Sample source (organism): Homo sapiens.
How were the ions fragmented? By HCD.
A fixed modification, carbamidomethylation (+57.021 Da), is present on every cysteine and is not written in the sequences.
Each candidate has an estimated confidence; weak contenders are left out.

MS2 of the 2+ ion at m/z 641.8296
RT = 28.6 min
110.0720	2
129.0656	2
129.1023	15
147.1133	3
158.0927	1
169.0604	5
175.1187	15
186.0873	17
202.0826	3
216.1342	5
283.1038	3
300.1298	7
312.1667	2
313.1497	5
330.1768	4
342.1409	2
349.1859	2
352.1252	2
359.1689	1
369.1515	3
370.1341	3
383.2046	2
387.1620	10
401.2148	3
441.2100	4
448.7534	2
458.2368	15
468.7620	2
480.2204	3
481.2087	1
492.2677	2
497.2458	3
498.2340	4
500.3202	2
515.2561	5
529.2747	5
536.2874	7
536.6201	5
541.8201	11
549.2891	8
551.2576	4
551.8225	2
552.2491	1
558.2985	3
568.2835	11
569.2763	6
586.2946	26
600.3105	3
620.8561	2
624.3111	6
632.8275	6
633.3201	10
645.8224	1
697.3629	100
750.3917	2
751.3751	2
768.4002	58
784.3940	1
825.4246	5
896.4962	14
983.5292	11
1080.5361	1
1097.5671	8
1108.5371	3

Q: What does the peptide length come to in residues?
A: The peptide has 13 residues.

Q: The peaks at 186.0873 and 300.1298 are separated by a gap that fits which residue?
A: It works out to 114.0425, which fits asparagine (N) (residue mass 114.0429).

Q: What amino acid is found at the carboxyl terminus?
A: That is arginine (R).

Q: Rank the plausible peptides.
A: {"GQNSKAPAAPADR": 0.99}

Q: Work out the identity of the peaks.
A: 158.0927 (a2), 169.0604 (b2-NH3), 175.1187 (y1), 186.0873 (b2), 202.0826 (int(NS)), 216.1342 (int(SK)), 283.1038 (b3-NH3), 300.1298 (b3), 312.1667 (int(NSK-H2O)), 330.1768 (int(NSK)), 349.1859 (y7²⁺), 359.1689 (a4), 369.1515 (b4-H2O), 370.1341 (b4-NH3), 387.1620 (b4), 401.2148 (int(NSKA)), 441.2100 (y4-NH3), 448.7534 (y9²⁺), 458.2368 (y4), 492.2677 (y10²⁺), 497.2458 (b5-H2O), 498.2340 (b5-NH3), 515.2561 (b5), 529.2747 (y5), 549.2891 (y11²⁺), 558.2985 (a6), 568.2835 (b6-H2O), 586.2946 (b6), 600.3105 (y6), 632.8275 (precursor-H2O²⁺), 633.3201 (precursor-NH3²⁺), 697.3629 (y7), 750.3917 (y8-H2O), 751.3751 (y8-NH3), 768.4002 (y8), 825.4246 (b9), 896.4962 (y9), 983.5292 (y10), 1080.5361 (y11-NH3), 1097.5671 (y11), 1108.5371 (b12)

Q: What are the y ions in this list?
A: y1, y4, y5, y6, y7, y8, y9, y10 and y11.

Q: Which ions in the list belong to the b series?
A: b2, b3, b4, b5, b6, b9 and b12.

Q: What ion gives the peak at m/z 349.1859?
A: m/z 349.1859, ion y7²⁺, the last 7 residues (PAAPADR), charge 2+.

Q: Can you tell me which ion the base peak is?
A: The peak at m/z 697.3629 belongs to y7, i.e. the last 7 residues (PAAPADR), charge 1+.